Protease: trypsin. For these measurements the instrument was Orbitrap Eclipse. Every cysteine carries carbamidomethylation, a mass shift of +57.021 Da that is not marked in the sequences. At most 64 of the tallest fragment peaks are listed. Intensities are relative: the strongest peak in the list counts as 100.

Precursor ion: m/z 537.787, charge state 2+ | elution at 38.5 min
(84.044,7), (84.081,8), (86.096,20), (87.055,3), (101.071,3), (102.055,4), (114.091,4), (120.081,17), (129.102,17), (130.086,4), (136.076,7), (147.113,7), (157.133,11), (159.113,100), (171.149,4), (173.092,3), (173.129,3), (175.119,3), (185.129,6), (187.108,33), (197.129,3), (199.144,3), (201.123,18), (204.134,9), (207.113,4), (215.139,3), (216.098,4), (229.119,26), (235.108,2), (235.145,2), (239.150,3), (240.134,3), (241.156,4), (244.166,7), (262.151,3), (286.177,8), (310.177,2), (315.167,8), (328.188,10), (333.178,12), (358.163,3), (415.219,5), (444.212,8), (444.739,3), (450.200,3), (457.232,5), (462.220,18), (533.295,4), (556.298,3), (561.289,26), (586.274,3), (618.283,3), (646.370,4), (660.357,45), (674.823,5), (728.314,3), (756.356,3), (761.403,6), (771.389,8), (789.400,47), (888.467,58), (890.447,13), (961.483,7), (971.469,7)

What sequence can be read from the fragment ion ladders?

Since the precursor at m/z 537.787 has charge 2+, its neutral mass is 1073.559 Da.

The y ions, taken from the C-terminus, build up from water plus a proton (19.018):
y1 147.113: +128.095 = K
y2 204.134: +57.021 = G
y3 333.178: +129.044 = E
y4 462.220: +129.042 = E
y5 561.289: +99.069 = V
y6 660.357: +99.068 = V
y7 789.400: +129.043 = E
y8 888.467: +99.067 = V
End of the y ladder to MH+: 186.10 = perhaps S + V (order unknown)

Reading the b ions from the N-terminus, with a proton (1.007) as the start:
b2 187.108: +186.101 = perhaps S + V (order unknown)
b3 286.177: +99.069 = V
b4 415.219: +129.042 = E

Putting the steps together: [186.101 Da]VEVVEEGK. This is not a full sequence.

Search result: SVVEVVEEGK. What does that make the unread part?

Gap 186.101 -> SV (186.100)
Calculated mass 1073.560 Da; observed 1073.559 Da.

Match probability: 0.99
Fragment ions: 84.044: immonium E-H2O, 84.081: immonium K-NH3, 102.055: immonium E, 129.102: y1-H2O, 130.086: y1-NH3, 147.113: y1, 159.113: a2, 171.149: internal-VV-CO, 187.108: b2, 199.144: internal-VV, 201.123: internal-VE-CO, 204.134: y2, 229.119: internal-VE, 286.177: b3, 310.177: internal-VVE-H2O, 315.167: y3-H2O, 328.188: internal-VVE, 333.178: y3, 358.163: internal-VEE, 415.219: b4, 444.212: y4-H2O, 444.739: y8²⁺, 457.232: internal-EVVE, 462.220: y4, 561.289: y5, 660.357: y6, 771.389: y7-H2O, 789.400: y7, 888.467: y8
Probable co-eluting peptide: LAEDIDTAVK [z=2] - 185.129: b2, 533.295: y5, 761.403: y7, 890.447: y8, 961.483: y9